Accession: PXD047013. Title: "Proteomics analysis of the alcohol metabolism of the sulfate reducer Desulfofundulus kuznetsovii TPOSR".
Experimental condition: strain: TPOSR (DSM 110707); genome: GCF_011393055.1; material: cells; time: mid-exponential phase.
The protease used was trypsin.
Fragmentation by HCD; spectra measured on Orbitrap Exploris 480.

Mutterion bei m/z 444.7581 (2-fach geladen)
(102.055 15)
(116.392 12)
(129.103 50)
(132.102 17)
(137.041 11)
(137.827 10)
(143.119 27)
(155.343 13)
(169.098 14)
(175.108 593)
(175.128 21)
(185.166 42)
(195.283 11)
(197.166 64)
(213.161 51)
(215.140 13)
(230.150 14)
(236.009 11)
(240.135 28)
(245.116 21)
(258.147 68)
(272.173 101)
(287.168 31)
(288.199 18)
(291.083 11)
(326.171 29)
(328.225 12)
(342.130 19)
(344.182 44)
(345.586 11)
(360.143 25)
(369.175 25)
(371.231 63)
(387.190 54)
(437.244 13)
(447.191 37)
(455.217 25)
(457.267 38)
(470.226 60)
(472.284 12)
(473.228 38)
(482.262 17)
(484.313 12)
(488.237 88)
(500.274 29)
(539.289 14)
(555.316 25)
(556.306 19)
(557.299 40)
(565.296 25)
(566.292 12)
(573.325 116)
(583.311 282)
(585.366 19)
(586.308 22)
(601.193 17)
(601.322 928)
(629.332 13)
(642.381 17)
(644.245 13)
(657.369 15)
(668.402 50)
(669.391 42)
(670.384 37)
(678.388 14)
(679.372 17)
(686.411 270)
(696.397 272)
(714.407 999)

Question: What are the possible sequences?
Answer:
1) KEETIIVG (prob. 98%)

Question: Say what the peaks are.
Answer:
immonium E: 102.06
y2: 175.11
int(IV-CO): 185.17
int(IV): 213.16
int(TI): 215.14
a2: 230.15
b2-H2O: 240.14
b2: 258.15
int(ETI-H2O): 326.17
int(TII): 328.23
int(EET-H2O): 342.13
int(ETI): 344.18
int(EET): 360.14
b3-H2O: 369.18
b3: 387.19
int(ETII): 457.27
b4-H2O: 470.23
int(EETI): 473.23
y5-H2O: 484.31
b4: 488.24
a5: 573.33
b5-H2O: 583.31
b5: 601.32
a6: 686.41
b6-H2O: 696.40
b6: 714.41

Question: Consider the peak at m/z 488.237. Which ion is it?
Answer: m/z 488.237 is identified as b4, representing the first 4 residues (KEET), charge 1+.

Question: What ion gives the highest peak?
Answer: m/z 714.407, ion b6, the first 6 residues (KEETII), charge 1+.